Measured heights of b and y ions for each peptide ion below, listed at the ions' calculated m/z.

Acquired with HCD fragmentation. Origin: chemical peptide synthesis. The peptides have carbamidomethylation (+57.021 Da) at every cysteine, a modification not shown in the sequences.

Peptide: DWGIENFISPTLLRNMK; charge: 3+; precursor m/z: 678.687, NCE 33
peak 147.113 79 [y1]
peak 278.153 35 [y2]
peak 302.114 548 [b2]
peak 359.135 679 [b3]
peak 438.260 22 [y7^2+]
peak 472.219 58 [b4]
peak 486.787 243 [y8^2+]
peak 530.303 297 [y9^2+]
peak 548.297 110 [y4]
peak 586.845 212 [y10^2+]
peak 660.379 182 [y11^2+]
peak 661.381 131 [y5]
peak 715.305 14 [b6]
peak 717.400 279 [y12^2+]
peak 774.465 57 [y6]
peak 781.922 546 [y13^2+]
peak 838.464 110 [y14^2+]
peak 862.373 23 [b7]
peak 866.974 782 [y15^2+]
peak 875.513 53 [y7]
peak 972.566 751 [y8]
peak 1059.598 999 [y9]
peak 1172.682 356 [y10]
peak 1319.750 79 [y11]
peak 1433.793 34 [y12]

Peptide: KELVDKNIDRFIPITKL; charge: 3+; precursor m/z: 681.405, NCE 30
peak 132.102 173 [y1]
peak 258.145 137 [b2]
peak 260.197 856 [y2]
peak 361.245 384 [y3]
peak 371.229 171 [b3]
peak 470.297 98 [b4]
peak 494.321 70 [y8^2+]
peak 571.381 377 [y5]
peak 585.324 237 [b5]
peak 606.341 40 [b10^2+]
peak 665.398 38 [y11^2+]
peak 679.875 157 [b11^2+]
peak 713.419 95 [b6]
peak 729.446 154 [y12^2+]
peak 736.417 999 [b12^2+]
peak 784.943 425 [b13^2+]
peak 786.959 146 [y13^2+]
peak 836.493 185 [y14^2+]
peak 841.485 738 [b14^2+]
peak 892.009 730 [b15^2+]
peak 893.035 578 [y15^2+]
peak 956.057 55 [b16^2+]
peak 957.557 214 [y16^2+]
peak 1055.573 54 [b9]

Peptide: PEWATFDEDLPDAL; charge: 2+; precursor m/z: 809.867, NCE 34
peak 132.102 246 [y1]
peak 203.139 171 [y2]
peak 227.103 425 [b2]
peak 318.166 108 [y3]
peak 413.182 352 [b3]
peak 415.219 999 [y4]
peak 484.219 337 [b4]
peak 585.267 184 [b5]
peak 732.335 168 [b6]
peak 847.362 167 [b7]
peak 1091.432 594 [b9]

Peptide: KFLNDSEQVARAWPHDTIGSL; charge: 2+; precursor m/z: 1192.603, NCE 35
peak 110.071 202 [immonium H]
peak 219.134 68 [y2]
peak 276.171 212 [b2]
peak 389.255 373 [b3]
peak 503.298 62 [b4]
peak 605.314 46 [y6]
peak 618.325 387 [b5]
peak 705.357 82 [b6]
peak 742.373 397 [y7]
peak 773.394 146 [b13^2+]
peak 821.920 51 [b14^2+]
peak 834.399 296 [b7]
peak 839.426 999 [y8]
peak 840.429 364 [y15^2+]
peak 883.945 55 [y16^2+]
peak 890.450 242 [b15^2+]
peak 947.963 573 [b16^2+]
peak 962.458 168 [b8]
peak 998.480 357 [y18^2+]
peak 998.487 357 [b17^2+]
peak 1025.505 120 [y9]
peak 1055.022 228 [y19^2+]
peak 1055.029 228 [b18^2+]
peak 1061.526 248 [b9]
peak 1083.540 104 [b19^2+]
peak 1096.542 73 [y10]
peak 1252.643 100 [y11]
peak 1288.664 122 [b11]
peak 1323.680 161 [y12]
peak 1359.702 107 [b12]
peak 1422.749 78 [y13]
peak 1545.781 159 [b13]

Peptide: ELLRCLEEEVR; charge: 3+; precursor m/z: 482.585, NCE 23
peak 175.119 101 [y1]
peak 243.134 82 [b2]
peak 266.640 30 [y4^2+]
peak 274.187 171 [y2]
peak 331.161 35 [y5^2+]
peak 336.679 25 [b5^2+]
peak 387.703 24 [y6^2+]
peak 393.221 24 [b6^2+]
peak 403.230 275 [y3]
peak 457.742 26 [b7^2+]
peak 467.719 36 [y7^2+]
peak 522.263 12 [b8^2+]
peak 532.273 999 [y4]
peak 545.769 446 [y8^2+]
peak 602.311 672 [y9^2+]
peak 658.853 51 [y10^2+]
peak 661.315 792 [y5]
peak 672.350 42 [b5]
peak 774.399 35 [y6]
peak 785.434 23 [b6]
peak 914.476 16 [b7]
peak 934.430 30 [y7]

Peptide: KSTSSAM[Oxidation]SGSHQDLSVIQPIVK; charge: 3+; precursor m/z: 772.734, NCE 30
peak 147.113 733 [y1]
peak 216.134 240 [b2]
peak 246.181 521 [y2]
peak 456.318 999 [y4]
peak 539.235 126 [b11^2+]
peak 584.377 119 [y5]
peak 603.264 140 [b12^2+]
peak 660.778 586 [b13^2+]
peak 697.461 261 [y6]
peak 717.320 286 [b14^2+]
peak 760.836 283 [b15^2+]
peak 810.370 347 [b16^2+]
peak 866.912 264 [b17^2+]
peak 883.561 370 [y8]
peak 930.941 546 [b18^2+]
peak 996.645 162 [y9]
peak 1000.510 251 [y19^2+]
peak 1051.033 132 [y20^2+]
peak 1077.463 132 [b11]
peak 1085.544 155 [b21^2+]
peak 1094.549 408 [y21^2+]
peak 1111.672 309 [y10]
peak 1239.731 137 [y11]

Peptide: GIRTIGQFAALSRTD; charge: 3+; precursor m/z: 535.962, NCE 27
peak 134.045 20 [y1]
peak 171.113 10 [b2]
peak 235.092 25 [y2]
peak 296.158 59 [y5^2+]
peak 327.214 17 [b3]
peak 331.677 32 [y6^2+]
peak 363.716 118 [b7^2+]
peak 367.196 33 [y7^2+]
peak 391.194 73 [y3]
peak 437.251 233 [b8^2+]
peak 440.730 25 [y8^2+]
peak 472.769 160 [b9^2+]
peak 478.226 517 [y4]
peak 508.288 57 [b10^2+]
peak 541.346 70 [b5]
peak 591.310 556 [y5]
peak 598.367 64 [b6]
peak 608.346 8 [b12^2+]
peak 662.347 999 [y6]
peak 686.396 49 [b13^2+]
peak 718.386 17 [y13^2+]
peak 726.426 507 [b7]
peak 733.384 416 [y7]
peak 736.920 15 [b14^2+]
peak 873.494 167 [b8]
peak 880.452 121 [y8]
peak 944.531 76 [b9]
peak 1015.568 95 [b10]

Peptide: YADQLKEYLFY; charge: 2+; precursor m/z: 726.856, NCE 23
peak 182.081 375 [y1]
peak 235.108 122 [b2]
peak 329.150 904 [y2]
peak 350.135 65 [b3]
peak 442.234 48 [y3]
peak 478.193 76 [b4]
peak 506.243 54 [b8^2+]
peak 562.785 213 [b9^2+]
peak 591.277 200 [b5]
peak 605.297 18 [y4]
peak 609.806 14 [y9^2+]
peak 636.319 399 [b10^2+]
peak 645.324 9 [y10^2+]
peak 719.372 32 [b6]
peak 734.340 12 [y5]
peak 848.415 55 [b7]
peak 862.435 132 [y6]
peak 975.519 66 [y7]
peak 1011.478 194 [b8]
peak 1103.577 31 [y8]
peak 1124.562 999 [b9]
peak 1218.604 108 [y9]
peak 1271.631 279 [b10]
peak 1289.641 26 [y10]

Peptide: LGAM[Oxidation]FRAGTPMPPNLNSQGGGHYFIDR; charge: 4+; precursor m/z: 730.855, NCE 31
peak 171.113 52 [b2]
peak 175.119 202 [y1]
peak 242.150 49 [b3]
peak 290.146 25 [y2]
peak 389.185 29 [b4]
peak 403.230 34 [y3]
peak 425.714 37 [y6^2+]
peak 454.225 15 [y7^2+]
peak 461.234 45 [b9^2+]
peak 482.735 21 [y8^2+]
peak 509.761 65 [b10^2+]
peak 511.246 28 [y9^2+]
peak 550.298 95 [y4]
peak 558.938 77 [y15^3+]
peak 575.275 65 [y10^2+]
peak 575.281 65 [b11^2+]
peak 591.289 999 [y16^3+]
peak 618.791 33 [y11^2+]
peak 672.334 24 [b13^2+]
peak 692.355 15 [b6]
peak 713.362 115 [y5]
peak 789.376 65 [y14^2+]
peak 820.413 30 [b8]
peak 837.903 227 [y15^2+]
peak 850.421 38 [y6]
peak 886.429 589 [y16^2+]
peak 886.435 589 [b17^2+]
peak 907.442 31 [y7]
peak 921.461 183 [b9]
peak 936.443 32 [y26^3+]
peak 964.464 31 [y8]
peak 1021.485 75 [y9]
peak 1149.544 245 [y10]
peak 1149.554 245 [b11]
peak 1236.576 29 [y11]
peak 1350.619 35 [y12]

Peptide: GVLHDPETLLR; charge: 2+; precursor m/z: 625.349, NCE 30
peak 157.097 55 [b2]
peak 175.119 130 [y1]
peak 270.181 53 [b3]
peak 407.240 145 [b4]
peak 490.762 849 [y8^2+]
peak 522.267 301 [b5]
peak 547.304 383 [y9^2+]
peak 596.838 46 [y10^2+]
peak 728.430 999 [y6]
peak 843.457 544 [y7]
peak 980.516 280 [y8]
peak 1093.600 41 [y9]

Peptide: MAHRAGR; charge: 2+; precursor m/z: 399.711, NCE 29
peak 175.119 867 [y1]
peak 203.085 173 [b2]
peak 298.672 999 [y5^2+]
peak 303.178 798 [y3]
peak 334.191 401 [y6^2+]
peak 340.144 143 [b3]
peak 624.303 323 [b6]

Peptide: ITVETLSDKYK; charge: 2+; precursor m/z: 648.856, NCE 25
peak 147.113 168 [y1]
peak 215.139 620 [b2]
peak 310.176 94 [y2]
peak 314.207 43 [b3]
peak 427.735 37 [y7^2+]
peak 438.271 202 [y3]
peak 443.250 133 [b4]
peak 492.256 57 [y8^2+]
peak 541.790 999 [y9^2+]
peak 544.298 69 [b5]
peak 553.298 69 [y4]
peak 592.314 864 [y10^2+]
peak 640.330 487 [y5]
peak 657.382 59 [b6]
peak 753.414 280 [y6]
peak 854.462 688 [y7]
peak 859.441 56 [b8]
peak 983.504 790 [y8]
peak 987.536 37 [b9]
peak 1082.573 848 [y9]
peak 1150.599 109 [b10]
peak 1183.620 181 [y10]

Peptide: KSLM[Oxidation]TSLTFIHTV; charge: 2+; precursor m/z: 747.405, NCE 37
peak 110.071 999 [immonium H]
peak 216.134 60 [b2]
peak 219.134 86 [y2]
peak 329.218 38 [b3]
peak 356.193 246 [y3]
peak 469.277 18 [y4]
peak 664.333 14 [b6]
peak 717.393 18 [y6]
peak 777.417 38 [b7]
peak 878.465 99 [b8]
peak 917.509 21 [y8]
peak 1018.557 21 [y9]
peak 1025.534 179 [b9]
peak 1138.618 119 [b10]